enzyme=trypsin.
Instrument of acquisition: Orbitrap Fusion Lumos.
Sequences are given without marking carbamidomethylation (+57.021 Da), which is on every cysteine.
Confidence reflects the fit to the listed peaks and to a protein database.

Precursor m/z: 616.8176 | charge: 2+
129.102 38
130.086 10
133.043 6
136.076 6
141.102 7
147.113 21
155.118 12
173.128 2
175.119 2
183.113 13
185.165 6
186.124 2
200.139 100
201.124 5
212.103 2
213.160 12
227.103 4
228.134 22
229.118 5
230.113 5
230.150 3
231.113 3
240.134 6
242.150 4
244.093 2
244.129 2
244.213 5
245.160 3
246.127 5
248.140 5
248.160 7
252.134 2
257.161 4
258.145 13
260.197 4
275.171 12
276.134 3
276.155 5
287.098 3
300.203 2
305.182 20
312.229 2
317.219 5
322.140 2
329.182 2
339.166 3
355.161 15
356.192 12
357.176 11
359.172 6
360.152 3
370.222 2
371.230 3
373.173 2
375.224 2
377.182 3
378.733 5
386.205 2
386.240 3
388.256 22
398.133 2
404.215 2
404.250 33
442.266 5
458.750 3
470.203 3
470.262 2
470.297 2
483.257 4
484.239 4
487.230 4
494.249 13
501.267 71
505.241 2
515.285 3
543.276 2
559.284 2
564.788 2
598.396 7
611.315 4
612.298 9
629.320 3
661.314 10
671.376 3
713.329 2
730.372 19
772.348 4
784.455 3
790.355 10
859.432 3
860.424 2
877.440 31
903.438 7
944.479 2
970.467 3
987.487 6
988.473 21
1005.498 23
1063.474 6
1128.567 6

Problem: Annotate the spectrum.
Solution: 129.102 (y(1)-H2O+); 130.086 (y(1)-NH3+); 147.113 (y(1)+); 200.139 (a(2)+); 212.103 (internal TQ-H2O); 227.103 (internal PE); 228.134 (b(2)+); 230.113 (internal TQ); 242.150 (internal IQ); 248.140 (internal QF-CO); 257.161 (y(2)-H2O+); 258.145 (y(2)-NH3+); 275.171 (y(2)+); 276.134 (internal QF); 339.166 (b(3)-NH3+); 355.161 (internal QPE); 356.192 (b(3)+); 357.176 (y(6)-NH3++); 359.172 (internal QFT-H2O); 377.182 (internal QFT); 386.205 (y(3)-H2O+); 404.215 (y(3)+); 483.257 (y(4)-H2O+); 484.239 (y(4)-NH3+); 494.249 (y(8)-H2O++); 501.267 (y(4)+); 505.241 (internal QFTQ); 611.315 (y(5)-H2O+); 612.298 (y(5)-NH3+); 629.320 (y(5)+); 730.372 (y(6)+); 859.432 (y(7)-H2O+); 877.440 (y(7)+); 987.487 (y(8)-H2O+); 988.473 (y(8)-NH3+); 1005.498 (y(8)+)

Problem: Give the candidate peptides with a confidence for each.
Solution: NIQFTQPEQK [confident]

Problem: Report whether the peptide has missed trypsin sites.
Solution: None present.

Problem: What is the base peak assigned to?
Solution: The ion a(2)+ accounts for m/z 200.139: the first 2 residues (NI), charge 1+, minus CO.

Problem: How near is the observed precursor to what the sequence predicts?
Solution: The theoretical value, m/z 616.8171, yields a relative error of +0.8 ppm.

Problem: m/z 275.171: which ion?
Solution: The peak at m/z 275.171 belongs to y(2)+, i.e. the last 2 residues (QK), charge 1+.